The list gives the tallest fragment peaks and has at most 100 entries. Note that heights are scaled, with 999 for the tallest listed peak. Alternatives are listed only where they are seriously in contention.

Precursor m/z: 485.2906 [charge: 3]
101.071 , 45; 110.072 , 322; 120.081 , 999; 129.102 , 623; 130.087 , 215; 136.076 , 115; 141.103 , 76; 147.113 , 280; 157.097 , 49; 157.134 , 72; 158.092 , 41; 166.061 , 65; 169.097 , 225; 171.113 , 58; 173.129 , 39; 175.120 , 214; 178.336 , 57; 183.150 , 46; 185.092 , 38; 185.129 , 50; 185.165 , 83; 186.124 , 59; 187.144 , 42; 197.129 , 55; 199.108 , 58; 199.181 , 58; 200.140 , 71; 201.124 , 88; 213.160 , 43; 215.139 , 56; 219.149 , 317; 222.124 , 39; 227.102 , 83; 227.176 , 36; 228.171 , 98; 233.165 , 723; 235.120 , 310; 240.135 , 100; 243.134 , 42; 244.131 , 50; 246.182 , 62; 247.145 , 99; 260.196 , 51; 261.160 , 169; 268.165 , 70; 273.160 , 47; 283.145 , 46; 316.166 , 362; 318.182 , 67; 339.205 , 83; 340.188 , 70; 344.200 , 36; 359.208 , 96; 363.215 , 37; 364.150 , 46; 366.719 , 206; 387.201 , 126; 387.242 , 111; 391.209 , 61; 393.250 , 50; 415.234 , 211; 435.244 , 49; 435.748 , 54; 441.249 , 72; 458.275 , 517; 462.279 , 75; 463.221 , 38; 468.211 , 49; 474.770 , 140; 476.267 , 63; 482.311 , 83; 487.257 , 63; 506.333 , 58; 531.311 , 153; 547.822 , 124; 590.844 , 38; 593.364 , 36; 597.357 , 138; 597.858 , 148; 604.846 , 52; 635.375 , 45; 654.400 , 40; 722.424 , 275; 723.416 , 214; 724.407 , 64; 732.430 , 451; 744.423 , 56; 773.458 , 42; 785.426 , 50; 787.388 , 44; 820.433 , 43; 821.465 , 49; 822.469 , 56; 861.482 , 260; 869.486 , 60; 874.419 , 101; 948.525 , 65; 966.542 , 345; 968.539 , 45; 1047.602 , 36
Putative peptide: FIVKPHPEIFVK
Confidence in the match: 99%
Not ruled out: none close
Modifications: none
Chemical formula: C73H112N16O15
Theoretical neutral mass: 1452.8493 Da
Backbone bonds with an ion: 10 of 11
From protein: tRNA sulfurtransferase (thiI, Q9KTK8)
Protein positions: 3-14
Stretches of unproven order: F1-I2
Matched peaks:
110.07	imm. H
120.08	imm. F
129.10	y1-H2O
130.09	y1-NH3
147.11	y1
185.17	int. IV-CO
197.13	y3²⁺
199.11	int. PE-CO
213.16	int. IV
215.14	int. EI-CO
219.15	int. FV-CO
227.10	int. PE
228.17	y2-H2O
233.17	a2
235.12	int. PH
243.13	int. EI
246.18	y2
247.15	int. FV
261.16	b2
340.19	int. PEI
363.22	int. KPH
366.72	y6²⁺
393.25	y3
435.24	y7²⁺
435.75	y7²⁺ isotope
462.28	int. VKPH
474.77	b8²⁺
487.26	int. PEIF
506.33	y4
531.31	b9²⁺
547.82	y9²⁺
597.36	y10²⁺
597.86	y10²⁺ isotope
604.85	b10²⁺
635.38	y5
732.43	y6
869.49	y7
948.53	b8
966.54	y8

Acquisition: The origin of the sample is Vibrio cholerae O1 biovar El Tor str. N16961. Conditions of this sample: strain: N16961; material: membrane fraction; fraction: gel band 10. The digesting enzyme was trypsin. Measurements were performed with Orbitrap Fusion Lumos as the instrument.